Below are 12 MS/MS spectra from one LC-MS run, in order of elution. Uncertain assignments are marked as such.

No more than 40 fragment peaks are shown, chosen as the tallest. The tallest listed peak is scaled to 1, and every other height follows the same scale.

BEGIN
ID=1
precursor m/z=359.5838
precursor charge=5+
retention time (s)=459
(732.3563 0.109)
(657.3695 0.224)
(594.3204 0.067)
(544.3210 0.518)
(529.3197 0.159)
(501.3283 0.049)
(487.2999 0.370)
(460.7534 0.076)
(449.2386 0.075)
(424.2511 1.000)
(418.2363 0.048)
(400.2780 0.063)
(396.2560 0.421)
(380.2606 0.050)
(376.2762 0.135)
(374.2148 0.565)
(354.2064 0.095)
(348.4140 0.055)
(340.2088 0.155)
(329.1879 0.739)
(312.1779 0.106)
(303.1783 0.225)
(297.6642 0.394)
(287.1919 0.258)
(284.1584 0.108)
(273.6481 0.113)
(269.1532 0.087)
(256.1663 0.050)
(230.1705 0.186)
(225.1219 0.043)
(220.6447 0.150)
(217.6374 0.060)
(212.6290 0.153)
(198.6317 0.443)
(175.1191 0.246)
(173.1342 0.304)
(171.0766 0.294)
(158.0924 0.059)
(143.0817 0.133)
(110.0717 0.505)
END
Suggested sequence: [TMT6plex]-THQC[Carbamidomethyl]LHC[Carbamidomethyl]DHK[TMT6plex] (confidence 40%)
Peaks accounted for: 376.2762: y(1); 732.3563: y(9)^2; 110.0717: imm(H); 230.1705: intact tag

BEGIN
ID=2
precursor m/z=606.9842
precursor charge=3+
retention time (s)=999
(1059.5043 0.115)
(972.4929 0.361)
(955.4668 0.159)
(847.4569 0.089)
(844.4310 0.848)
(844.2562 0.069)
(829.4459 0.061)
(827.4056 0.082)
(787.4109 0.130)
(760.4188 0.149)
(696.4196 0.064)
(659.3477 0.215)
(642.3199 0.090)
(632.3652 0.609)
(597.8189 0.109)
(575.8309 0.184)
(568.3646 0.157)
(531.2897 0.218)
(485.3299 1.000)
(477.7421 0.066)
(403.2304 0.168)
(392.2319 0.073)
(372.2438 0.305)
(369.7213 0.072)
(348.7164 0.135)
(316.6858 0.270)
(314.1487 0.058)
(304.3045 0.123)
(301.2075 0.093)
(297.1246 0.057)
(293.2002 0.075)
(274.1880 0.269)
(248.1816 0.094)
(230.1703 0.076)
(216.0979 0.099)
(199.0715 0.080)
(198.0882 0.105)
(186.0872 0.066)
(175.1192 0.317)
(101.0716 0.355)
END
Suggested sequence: [TMT6plex]-AALM[Oxidation]QSQGQQQEVR (confidence 99%)
Peaks accounted for: 175.1192: y(1); 274.1880: y(2); 403.2304: y(3); 531.2897: y(4); 659.3477: y(5); 787.4109: y(6); 844.4310: y(7); 972.4929: y(8); 301.2075: b(1); 372.2438: b(2); 485.3299: b(3); 632.3652: b(4); 760.4188: b(5); 847.4569: b(6); 642.3199: y(5)-NH3; 827.4056: y(7)-NH3; 955.4668: y(8)-NH3; 477.7421: y(8)-H2O^2; 568.3646: b(4)-CH4SO; 829.4459: b(6)-H2O; 186.0872: internal-QG; 198.0882: internal-QS-H2O; 216.0979: internal-QS; 314.1487: internal-QGQ; 101.0716: imm(Q); 230.1703: intact tag

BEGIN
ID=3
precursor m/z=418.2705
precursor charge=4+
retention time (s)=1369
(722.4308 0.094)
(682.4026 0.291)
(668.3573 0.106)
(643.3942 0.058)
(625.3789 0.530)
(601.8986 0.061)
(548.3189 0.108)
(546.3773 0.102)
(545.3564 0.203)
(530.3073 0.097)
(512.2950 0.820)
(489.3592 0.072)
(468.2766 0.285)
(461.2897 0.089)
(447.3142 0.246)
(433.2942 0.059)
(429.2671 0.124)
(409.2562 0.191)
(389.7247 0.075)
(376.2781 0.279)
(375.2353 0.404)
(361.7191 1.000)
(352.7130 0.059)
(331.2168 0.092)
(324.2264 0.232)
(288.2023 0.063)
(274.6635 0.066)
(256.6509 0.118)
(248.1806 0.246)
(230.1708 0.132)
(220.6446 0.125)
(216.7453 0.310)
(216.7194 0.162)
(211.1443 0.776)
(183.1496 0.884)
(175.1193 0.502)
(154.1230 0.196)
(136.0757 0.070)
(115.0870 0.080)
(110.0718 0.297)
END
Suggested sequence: [TMT6plex]-THIK[TMT6plex]DVAAK[TMT6plex] (confidence 99%)
Peaks accounted for: 376.2781: y(1); 447.3142: y(2); 545.3564: y(6)^2; 601.8986: y(7)^2; 331.2168: b(1); 468.2766: b(2); 110.0718: imm(H); 230.1708: intact tag

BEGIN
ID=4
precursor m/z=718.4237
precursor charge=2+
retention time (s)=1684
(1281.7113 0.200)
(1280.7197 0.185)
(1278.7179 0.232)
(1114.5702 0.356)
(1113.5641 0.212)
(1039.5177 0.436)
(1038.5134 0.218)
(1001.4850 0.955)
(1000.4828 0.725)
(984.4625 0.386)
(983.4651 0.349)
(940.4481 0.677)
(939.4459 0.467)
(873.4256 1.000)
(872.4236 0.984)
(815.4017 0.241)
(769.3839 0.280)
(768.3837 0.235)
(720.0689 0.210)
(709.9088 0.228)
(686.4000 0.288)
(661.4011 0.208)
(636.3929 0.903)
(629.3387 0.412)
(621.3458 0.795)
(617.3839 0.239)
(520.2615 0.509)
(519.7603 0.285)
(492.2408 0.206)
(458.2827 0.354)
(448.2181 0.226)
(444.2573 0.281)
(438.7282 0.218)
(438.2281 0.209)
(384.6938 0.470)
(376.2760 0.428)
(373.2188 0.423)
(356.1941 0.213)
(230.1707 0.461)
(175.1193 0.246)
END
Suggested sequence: [TMT6plex]-TNQMAATIK[TMT6plex] (confidence 60%)
Peaks accounted for: 376.2760: y(1); 709.9088: precursor-NH3^2; 230.1707: intact tag
Probably mixed in: [TMT6plex]-EVYM[Oxidation]GNVIQGGEGQAPTR (3+), giving 175.1193: y(1); 373.2188: y(3); 444.2573: y(4); 458.2827: b(2); 621.3458: b(3); 629.3387: y(6); 768.3837: b(4); 815.4017: y(8); 872.4236: y(9); 939.4459: b(6); 1000.4828: y(10); 1038.5134: b(7); 1113.5641: y(11)

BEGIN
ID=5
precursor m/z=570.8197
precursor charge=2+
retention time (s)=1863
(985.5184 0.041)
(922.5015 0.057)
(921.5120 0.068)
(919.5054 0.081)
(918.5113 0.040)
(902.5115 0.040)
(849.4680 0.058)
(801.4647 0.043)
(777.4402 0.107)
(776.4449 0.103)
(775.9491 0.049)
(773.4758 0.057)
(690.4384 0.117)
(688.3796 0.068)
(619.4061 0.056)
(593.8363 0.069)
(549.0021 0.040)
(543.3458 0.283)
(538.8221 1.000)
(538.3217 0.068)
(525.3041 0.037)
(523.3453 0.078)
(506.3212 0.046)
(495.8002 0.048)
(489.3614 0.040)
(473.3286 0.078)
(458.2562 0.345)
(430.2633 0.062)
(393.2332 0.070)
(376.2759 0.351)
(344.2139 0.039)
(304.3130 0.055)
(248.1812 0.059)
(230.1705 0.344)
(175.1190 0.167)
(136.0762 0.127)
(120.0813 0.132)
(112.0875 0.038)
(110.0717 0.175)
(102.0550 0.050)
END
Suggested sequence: [TMT6plex]-YLLAM[Oxidation]ER (confidence 90%)
Peaks accounted for: 175.1190: y(1); 393.2332: b(1); 506.3212: b(2); 619.4061: b(3); 690.4384: b(4); 773.4758: b(5)-CH4SO; 538.8221: precursor-CH4SO^2; 102.0550: imm(E); 112.0875: imm(R-NH3); 136.0762: imm(Y); 230.1705: intact tag

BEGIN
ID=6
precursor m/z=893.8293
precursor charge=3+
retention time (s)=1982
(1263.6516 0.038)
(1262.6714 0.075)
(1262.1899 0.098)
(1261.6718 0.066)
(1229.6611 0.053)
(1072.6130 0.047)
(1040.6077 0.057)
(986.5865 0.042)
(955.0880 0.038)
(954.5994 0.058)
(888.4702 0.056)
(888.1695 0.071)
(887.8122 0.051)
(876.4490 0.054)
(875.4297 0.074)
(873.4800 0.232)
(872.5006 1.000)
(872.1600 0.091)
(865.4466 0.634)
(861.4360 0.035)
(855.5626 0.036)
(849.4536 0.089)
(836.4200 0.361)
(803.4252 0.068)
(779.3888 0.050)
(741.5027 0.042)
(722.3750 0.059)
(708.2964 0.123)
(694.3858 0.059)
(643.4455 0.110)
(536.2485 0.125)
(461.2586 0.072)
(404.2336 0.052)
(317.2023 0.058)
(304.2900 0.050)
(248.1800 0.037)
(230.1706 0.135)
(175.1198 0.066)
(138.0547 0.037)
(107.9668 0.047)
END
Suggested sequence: [TMT6plex]-IK[TMT6plex]VEK[TMT6plex]PVVEM[Oxidation]DGDEMTR (confidence 90%)
Peaks accounted for: 175.1198: y(1); 536.2485: y(4); 708.2964: y(6); 643.4455: b(5)^2; 741.5027: b(7)^2; 855.5626: b(9)^2; 986.5865: b(11)^2; 1072.6130: b(13)^2; 887.8122: precursor-H2O^3; 230.1706: intact tag

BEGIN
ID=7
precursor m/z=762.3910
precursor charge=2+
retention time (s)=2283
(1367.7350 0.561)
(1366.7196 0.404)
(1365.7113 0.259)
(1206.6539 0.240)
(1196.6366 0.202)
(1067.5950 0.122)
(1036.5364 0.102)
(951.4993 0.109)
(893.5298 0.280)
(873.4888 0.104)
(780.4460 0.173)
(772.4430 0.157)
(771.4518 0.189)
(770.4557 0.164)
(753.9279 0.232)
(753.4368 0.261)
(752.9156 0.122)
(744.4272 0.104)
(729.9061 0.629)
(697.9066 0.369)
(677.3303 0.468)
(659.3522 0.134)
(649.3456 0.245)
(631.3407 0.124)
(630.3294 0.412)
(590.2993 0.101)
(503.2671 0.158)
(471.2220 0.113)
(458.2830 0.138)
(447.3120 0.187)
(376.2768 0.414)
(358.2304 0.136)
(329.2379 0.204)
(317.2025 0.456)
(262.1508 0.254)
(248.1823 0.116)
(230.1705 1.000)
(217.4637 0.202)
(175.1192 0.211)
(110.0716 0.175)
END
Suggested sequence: [TMT6plex]-QLTEMGFPESR (confidence 90%)
Peaks accounted for: 175.1192: y(1); 262.1508: y(2); 358.2304: b(1); 1036.5364: b(7); 471.2220: y(4)-NH3; 230.1705: intact tag

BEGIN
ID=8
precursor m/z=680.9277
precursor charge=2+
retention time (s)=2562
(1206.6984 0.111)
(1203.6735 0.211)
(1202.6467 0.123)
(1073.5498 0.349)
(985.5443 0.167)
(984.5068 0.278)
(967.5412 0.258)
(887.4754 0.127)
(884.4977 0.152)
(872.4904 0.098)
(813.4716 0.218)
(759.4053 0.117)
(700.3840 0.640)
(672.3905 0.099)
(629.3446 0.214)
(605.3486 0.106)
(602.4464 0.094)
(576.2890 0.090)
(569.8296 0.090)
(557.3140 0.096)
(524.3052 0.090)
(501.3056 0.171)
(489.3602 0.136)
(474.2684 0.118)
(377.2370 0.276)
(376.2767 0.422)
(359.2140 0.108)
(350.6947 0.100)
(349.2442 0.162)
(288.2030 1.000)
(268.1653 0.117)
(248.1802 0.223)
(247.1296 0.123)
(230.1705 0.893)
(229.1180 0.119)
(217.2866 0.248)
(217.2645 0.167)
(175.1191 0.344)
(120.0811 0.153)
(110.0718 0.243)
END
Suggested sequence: [TMT6plex]-EELSAILK[TMT6plex] (confidence 40%); or [TMT6plex]-EASLELIK[TMT6plex] (confidence 20%)
Peaks accounted for (best match): 376.2767: y(1); 489.3602: y(2); 602.4464: y(3); 359.2140: b(1); 759.4053: b(5); 872.4904: b(6); 230.1705: intact tag

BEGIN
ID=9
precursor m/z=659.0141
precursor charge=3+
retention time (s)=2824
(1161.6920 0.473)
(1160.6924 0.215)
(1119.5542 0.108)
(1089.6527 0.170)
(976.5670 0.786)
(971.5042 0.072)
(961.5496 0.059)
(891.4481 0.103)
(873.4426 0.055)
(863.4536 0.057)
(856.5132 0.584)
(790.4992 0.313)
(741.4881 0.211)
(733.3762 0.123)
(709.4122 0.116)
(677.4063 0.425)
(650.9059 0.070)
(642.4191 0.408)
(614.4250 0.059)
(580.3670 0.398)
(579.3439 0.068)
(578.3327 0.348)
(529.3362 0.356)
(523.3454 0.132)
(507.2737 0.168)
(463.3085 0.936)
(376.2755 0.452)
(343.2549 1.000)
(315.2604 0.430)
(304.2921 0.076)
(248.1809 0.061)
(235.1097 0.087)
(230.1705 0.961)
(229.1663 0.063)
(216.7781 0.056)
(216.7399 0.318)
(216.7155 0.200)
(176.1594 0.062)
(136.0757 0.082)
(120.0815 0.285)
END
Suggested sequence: [TMT6plex]-YNPEGTIDFEGFK[TMT6plex] (confidence 99%)
Peaks accounted for: 376.2755: y(1); 523.3454: y(2); 580.3670: y(3); 709.4122: y(4); 971.5042: y(6); 507.2737: b(2); 733.3762: b(4); 891.4481: b(6); 1119.5542: b(8); 873.4426: b(6)-H2O; 863.4536: a(6); 120.0815: imm(F); 136.0757: imm(Y); 230.1705: intact tag
Probably mixed in: [TMT6plex]-IWLVDSK[TMT6plex] (2+), giving 463.3085: y(2); 529.3362: b(2); 578.3327: y(3); 642.4191: b(3); 677.4063: y(4); 741.4881: b(4); 856.5132: b(5); 976.5670: y(6)

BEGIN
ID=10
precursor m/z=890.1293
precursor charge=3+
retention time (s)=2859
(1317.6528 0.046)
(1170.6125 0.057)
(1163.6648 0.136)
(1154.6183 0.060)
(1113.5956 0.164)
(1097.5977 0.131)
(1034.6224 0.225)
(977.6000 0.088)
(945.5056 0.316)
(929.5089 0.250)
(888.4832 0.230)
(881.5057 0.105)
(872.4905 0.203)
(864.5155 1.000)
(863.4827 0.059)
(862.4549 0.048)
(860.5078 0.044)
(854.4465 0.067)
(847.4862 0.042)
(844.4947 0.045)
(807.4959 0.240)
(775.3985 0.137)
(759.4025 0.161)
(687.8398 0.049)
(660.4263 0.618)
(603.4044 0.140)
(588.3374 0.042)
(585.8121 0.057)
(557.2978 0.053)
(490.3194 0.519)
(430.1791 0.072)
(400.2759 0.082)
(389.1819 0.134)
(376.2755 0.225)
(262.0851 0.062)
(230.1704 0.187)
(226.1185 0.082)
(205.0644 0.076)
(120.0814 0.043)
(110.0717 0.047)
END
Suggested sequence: [TMT6plex]-GIGM[Oxidation]GNLGPAGM[Oxidation]GMEGIGFGINK[TMT6plex] (confidence 98%)
Peaks accounted for: 376.2755: y(1); 490.3194: y(2); 603.4044: y(3); 660.4263: y(4); 807.4959: y(5); 864.5155: y(6); 977.6000: y(7); 1034.6224: y(8); 1163.6648: y(9); 400.2759: b(2); 775.3985: b(6); 888.4832: b(7); 945.5056: b(8); 1113.5956: b(10); 1170.6125: b(11); 1317.6528: b(12); 847.4862: y(6)-NH3; 881.5057: b(8)-CH4SO; 205.0644: internal-GM[Oxidation]; 226.1185: internal-GPA; 262.0851: internal-GM[Oxidation]G; 430.1791: internal-PAGM[Oxidation]G; 120.0814: imm(F); 230.1704: intact tag

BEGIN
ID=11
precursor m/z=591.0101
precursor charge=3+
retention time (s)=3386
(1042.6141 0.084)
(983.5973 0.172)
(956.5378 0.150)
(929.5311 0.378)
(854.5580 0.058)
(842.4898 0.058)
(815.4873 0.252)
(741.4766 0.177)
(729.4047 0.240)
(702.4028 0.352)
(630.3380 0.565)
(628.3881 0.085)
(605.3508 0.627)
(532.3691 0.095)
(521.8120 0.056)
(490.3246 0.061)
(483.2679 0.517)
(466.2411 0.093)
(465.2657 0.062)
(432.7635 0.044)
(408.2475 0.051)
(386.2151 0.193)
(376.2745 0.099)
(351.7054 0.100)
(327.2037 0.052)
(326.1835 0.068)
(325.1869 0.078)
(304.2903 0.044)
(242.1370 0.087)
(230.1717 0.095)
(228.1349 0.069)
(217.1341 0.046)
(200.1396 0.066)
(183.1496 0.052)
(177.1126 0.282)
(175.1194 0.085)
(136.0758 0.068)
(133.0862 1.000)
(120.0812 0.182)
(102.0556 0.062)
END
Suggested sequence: [TMT6plex]-LFDPINLVFPPGGR (confidence 99%)
Peaks accounted for: 175.1194: y(1); 386.2151: y(4); 483.2679: y(5); 242.1370: y(5)^2; 630.3380: y(6); 729.4047: y(7); 842.4898: y(8); 956.5378: y(9); 490.3246: b(2); 605.3508: b(3); 702.4028: b(4); 815.4873: b(5); 929.5311: b(6); 1042.6141: b(7); 466.2411: y(5)-NH3; 200.1396: internal-IN-CO; 228.1349: internal-IN; 325.1869: internal-PIN; 327.2037: internal-NLV; 120.0812: imm(F); 230.1717: intact tag

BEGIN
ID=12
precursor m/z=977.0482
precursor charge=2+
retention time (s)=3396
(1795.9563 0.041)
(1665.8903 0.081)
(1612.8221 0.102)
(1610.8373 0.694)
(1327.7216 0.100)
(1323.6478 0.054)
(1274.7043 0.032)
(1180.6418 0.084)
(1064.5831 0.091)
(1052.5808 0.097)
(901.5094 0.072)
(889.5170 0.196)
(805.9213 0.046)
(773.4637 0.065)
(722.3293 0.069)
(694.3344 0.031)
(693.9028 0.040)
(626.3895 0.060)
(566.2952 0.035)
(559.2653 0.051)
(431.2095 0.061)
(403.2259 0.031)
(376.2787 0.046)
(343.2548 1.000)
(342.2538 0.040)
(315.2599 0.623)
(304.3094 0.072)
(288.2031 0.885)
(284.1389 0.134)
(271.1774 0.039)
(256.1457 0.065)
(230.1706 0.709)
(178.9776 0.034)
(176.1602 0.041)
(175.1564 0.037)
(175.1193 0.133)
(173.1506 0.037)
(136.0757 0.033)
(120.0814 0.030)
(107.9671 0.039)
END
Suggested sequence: [TMT6plex]-IPWFQYPIIYDIR (confidence 99%)
Peaks accounted for: 175.1193: y(1); 288.2031: y(2); 403.2259: y(3); 566.2952: y(4); 889.5170: y(7); 1052.5808: y(8); 1180.6418: y(9); 1327.7216: y(10); 1610.8373: y(12); 805.9213: y(12)^2; 343.2548: b(1); 626.3895: b(3); 773.4637: b(4); 901.5094: b(5); 1064.5831: b(6); 1274.7043: b(8); 1665.8903: b(11); 271.1774: y(2)-NH3; 315.2599: a(1); 256.1457: internal-PW-CO; 284.1389: internal-PW; 431.2095: internal-PWF; 559.2653: internal-PWFQ; 722.3293: internal-PWFQY; 120.0814: imm(F); 136.0757: imm(Y); 230.1706: intact tag

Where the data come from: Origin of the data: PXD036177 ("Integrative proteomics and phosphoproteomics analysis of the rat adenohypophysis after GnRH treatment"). The sample was sourced from Rattus norvegicus. The sample: material: adenohypophysis; multiplexed conditions: negative control and GnRH (gonadorelin) treated. The peptides result from digestion with trypsin. How were the spectra acquired? On Q Exactive HF, using HCD.